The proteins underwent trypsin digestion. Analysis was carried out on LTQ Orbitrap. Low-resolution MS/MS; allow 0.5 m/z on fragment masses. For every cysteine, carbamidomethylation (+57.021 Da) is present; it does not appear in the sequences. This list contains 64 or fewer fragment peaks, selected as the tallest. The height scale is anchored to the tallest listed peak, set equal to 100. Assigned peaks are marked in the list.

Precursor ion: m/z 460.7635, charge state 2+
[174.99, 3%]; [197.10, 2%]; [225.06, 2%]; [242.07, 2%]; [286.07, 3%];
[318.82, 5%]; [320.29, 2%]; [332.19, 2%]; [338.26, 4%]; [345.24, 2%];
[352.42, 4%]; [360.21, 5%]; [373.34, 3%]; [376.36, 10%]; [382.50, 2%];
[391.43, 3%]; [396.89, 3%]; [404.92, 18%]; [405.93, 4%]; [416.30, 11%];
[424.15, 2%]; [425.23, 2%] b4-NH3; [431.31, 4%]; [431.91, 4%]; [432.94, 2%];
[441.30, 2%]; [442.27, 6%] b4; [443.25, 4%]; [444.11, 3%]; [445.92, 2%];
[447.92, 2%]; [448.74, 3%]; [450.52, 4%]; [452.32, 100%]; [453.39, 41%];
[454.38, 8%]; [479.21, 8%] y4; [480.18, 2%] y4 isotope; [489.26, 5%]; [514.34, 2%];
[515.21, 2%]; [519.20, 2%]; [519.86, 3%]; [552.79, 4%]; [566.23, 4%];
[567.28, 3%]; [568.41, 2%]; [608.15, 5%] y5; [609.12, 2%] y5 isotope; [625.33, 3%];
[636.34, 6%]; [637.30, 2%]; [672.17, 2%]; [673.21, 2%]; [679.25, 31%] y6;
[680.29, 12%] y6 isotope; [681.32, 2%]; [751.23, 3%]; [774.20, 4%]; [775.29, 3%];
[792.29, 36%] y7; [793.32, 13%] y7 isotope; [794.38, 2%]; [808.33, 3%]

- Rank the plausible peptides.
    KIAEFGQK: 99%

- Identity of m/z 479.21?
  The ion y4 gives the peak at m/z 479.21; it corresponds to the last 4 residues (FGQK), charge 1+.